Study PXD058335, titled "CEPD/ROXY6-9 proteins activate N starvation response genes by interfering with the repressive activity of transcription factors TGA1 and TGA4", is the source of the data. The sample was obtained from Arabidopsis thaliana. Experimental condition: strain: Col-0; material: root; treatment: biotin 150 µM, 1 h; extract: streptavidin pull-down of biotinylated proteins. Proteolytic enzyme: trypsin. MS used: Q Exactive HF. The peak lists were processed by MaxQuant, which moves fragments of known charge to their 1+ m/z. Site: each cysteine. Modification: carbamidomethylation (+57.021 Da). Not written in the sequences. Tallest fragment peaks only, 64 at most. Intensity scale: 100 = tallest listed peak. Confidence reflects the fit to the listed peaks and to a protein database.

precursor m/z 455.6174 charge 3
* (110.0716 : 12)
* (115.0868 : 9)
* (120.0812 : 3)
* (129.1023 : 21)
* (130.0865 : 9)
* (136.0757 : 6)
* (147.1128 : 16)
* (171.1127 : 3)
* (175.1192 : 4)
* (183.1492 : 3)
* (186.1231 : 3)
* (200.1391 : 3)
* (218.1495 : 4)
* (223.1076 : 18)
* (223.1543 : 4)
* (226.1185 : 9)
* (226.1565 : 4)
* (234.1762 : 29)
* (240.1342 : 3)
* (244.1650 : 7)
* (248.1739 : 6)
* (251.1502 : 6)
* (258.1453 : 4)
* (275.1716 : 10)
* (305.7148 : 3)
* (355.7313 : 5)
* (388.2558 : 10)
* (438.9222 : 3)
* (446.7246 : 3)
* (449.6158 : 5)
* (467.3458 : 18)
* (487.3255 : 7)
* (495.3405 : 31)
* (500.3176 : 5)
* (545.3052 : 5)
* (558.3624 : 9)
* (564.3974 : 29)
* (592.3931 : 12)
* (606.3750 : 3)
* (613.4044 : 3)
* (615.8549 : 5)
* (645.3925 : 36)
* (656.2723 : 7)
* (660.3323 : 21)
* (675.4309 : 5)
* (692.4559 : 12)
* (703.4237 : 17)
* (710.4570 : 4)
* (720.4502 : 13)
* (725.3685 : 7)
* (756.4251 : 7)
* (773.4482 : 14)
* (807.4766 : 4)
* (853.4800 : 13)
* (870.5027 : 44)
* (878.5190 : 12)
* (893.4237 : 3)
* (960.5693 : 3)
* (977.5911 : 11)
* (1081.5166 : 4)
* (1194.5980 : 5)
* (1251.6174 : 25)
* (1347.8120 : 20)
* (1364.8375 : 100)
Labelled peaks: y1 +K = 147.1128, y2 +A = 218.1495, y3 +G = 275.1716, y4 +L = 388.2558, y5 +V = 487.3255, y5(2+) = 244.1650, y6 +A = 558.3624, y7 +S = 645.3925, y8 +Q = 773.4482, y9 +P = 870.5027, b4 = 495.3405, b4(2+) = 248.1739, b5 +P = 592.3931, b6 +Q = 720.4502, b7 +S = 807.4766, b8 +A = 878.5190, b9 +V = 977.5911, y1-H2O = 129.1023, y1-NH3 = 130.0865, y2-H2O = 200.1391, y3-NH3 = 258.1453, y8-NH3 = 756.4251, y9-NH3 = 853.4800, b6-NH3 = 703.4237, b9-NH3 = 960.5693, a4 = 467.3458, a5 = 564.3974, a6 = 692.4559, p-H2O(3+) = 449.6158, p = 1364.8375, int. AV = 171.1127, int. PQ = 226.1185, int. KP = 226.1565
Match: RKPLPQSAVLGAK
Est. probability: 99%
Competing matches: none in contention
Modifications: none | Formula: C61H109N19O16 | Calculated mass: 1363.8300 Da | Bond coverage: 9 of 12 | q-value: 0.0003 | Order not shown by the fragments: R1-L4